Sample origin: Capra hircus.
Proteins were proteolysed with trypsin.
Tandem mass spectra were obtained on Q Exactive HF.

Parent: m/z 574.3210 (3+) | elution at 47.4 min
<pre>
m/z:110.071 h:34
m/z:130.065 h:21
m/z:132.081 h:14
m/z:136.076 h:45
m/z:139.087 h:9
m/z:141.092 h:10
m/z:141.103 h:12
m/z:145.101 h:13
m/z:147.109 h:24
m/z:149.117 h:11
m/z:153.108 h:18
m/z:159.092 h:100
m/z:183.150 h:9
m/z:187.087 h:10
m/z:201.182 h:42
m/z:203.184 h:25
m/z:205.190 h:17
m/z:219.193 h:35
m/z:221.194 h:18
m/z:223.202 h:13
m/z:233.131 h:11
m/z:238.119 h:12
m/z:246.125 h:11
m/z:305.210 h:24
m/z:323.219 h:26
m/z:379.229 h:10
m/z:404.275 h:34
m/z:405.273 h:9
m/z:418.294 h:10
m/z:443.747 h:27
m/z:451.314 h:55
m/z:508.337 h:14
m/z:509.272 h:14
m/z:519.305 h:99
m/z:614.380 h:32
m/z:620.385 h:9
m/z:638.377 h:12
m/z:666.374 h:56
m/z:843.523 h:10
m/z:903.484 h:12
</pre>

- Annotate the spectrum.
  159.09 imm W | 519.31 b2 | 666.37 b3 | 451.31 y1 | 136.08 imm Y | 404.28 b1 | 614.38 y2 | 305.21 intact tag | 638.38 a3 | 903.48 b6-H2O

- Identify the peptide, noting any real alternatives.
  [iTRAQ8plex]-VDFPASWYK[iTRAQ8plex] (very strong)